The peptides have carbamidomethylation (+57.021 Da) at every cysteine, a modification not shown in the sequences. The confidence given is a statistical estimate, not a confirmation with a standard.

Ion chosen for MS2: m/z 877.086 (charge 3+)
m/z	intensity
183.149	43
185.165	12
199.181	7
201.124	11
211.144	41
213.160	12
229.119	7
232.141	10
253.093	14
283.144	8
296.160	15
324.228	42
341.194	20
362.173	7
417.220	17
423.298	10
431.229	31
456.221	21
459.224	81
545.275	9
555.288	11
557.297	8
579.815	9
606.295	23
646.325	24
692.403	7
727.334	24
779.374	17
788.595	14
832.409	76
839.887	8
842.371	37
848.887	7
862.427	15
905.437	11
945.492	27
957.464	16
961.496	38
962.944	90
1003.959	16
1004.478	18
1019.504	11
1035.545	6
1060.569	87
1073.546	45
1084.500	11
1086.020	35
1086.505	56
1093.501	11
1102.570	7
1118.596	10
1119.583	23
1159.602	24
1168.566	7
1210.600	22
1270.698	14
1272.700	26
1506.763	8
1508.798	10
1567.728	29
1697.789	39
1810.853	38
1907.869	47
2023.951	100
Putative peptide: [Gln->pyro-Glu]-QALYFVDIENNEHQIWTQGQGR
P(correct): 0.99
Modified residues: cyclisation to pyroglutamate on the N-terminus | Molecular formula: C117H169N33O37 | Calculated mass: 2628.2357 Da | Bond coverage: 15 of 21 | Species: Flavobacterium johnsoniae | Neutral mass: 2628.236 Da | Residues the ladder does not order: Q1-L3, N10-E12, G19-Q20, G21-R22
Assignments:
2023.951: y17
962.944: y16^2
459.224: b4
832.409: y7
1907.869: y16-NH3
1073.546: y9
1086.020: y18^2
431.229: a4
1567.728: y13
945.492: y8
646.325: y6
606.295: b5
1210.600: y10
417.220: y4
1003.959: y17-NH3^2
296.160: b3
201.124: DI-CO internal
905.437: y15^2
232.141: y2
545.275: y5
839.887: y14-H2O^2
229.119: DI internal
848.887: y14^2
362.173: FVD internal

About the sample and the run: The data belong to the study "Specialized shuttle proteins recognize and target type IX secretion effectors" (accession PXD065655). Species: Flavobacterium johnsoniae. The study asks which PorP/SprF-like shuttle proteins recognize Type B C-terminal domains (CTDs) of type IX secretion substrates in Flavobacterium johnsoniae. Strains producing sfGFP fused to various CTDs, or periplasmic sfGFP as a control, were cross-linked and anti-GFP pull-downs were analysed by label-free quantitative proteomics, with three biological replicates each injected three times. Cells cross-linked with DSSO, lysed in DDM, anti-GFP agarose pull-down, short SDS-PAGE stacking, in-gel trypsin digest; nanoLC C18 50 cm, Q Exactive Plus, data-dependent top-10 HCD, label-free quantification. Recorded for this sample: strain: CJ1827 (streptomycin-resistant derivative of ATCC 17061); material: cell lysate; medium: Casitone Yeast Extract (CYE); extract: anti-GFP co-immunoprecipitation after DSSO cross-linking. Enzyme: trypsin. Acquisition was done on Q Exactive Plus. Processing: isotope clusters collapsed and converted to charge 1; other peaks left as measured.